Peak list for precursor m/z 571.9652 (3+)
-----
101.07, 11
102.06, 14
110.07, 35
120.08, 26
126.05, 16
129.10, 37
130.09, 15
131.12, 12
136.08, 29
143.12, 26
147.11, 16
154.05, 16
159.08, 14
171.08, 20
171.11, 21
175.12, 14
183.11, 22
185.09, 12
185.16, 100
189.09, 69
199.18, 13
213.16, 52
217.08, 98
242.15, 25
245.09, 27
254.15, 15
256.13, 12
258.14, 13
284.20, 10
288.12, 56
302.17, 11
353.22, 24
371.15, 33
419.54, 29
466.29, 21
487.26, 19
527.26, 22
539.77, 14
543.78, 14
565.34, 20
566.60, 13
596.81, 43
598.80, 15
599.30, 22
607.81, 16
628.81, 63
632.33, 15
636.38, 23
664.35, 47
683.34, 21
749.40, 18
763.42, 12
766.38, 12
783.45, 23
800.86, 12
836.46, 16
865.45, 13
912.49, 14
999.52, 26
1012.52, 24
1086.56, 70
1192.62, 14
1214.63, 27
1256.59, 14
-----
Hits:
1) SEAVLQSSEFAVYRK | 99%
Modifications: none
Molecular formula: C76H120N20O25
Monoisotopic mass: 1712.8733 Da
Cleavages seen: 11 of 14
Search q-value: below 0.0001
Protein: Dystrophin (Dmd, P11531)
Species: Mus musculus
Precursor neutral mass: 1712.874 Da
Fragment annotation:
147.11  y1+ +K
565.34  y4+ +VYR
636.38  y5+ +A
783.45  y6+ +F
912.49  y7+ +E
999.52  y8+ +S
1086.56  y9+ +S
543.78  y9++
607.81  y10++ +Q
664.35  y11++ +L
749.40  y13++ +AV
217.08  b2+ +SE
288.12  b3+ +A
129.10  y1-H2O+
130.09  y1-NH3+
598.80  y10-H2O++
599.30  y10-NH3++
189.09  a2+
284.20  int AVL
101.07  immonium Q
102.06  immonium E
120.08  immonium F
136.08  immonium Y

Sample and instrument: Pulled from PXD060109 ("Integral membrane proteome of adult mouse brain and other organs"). The origin of the sample is Mus musculus. The protein sample was treated with trypsin for digestion.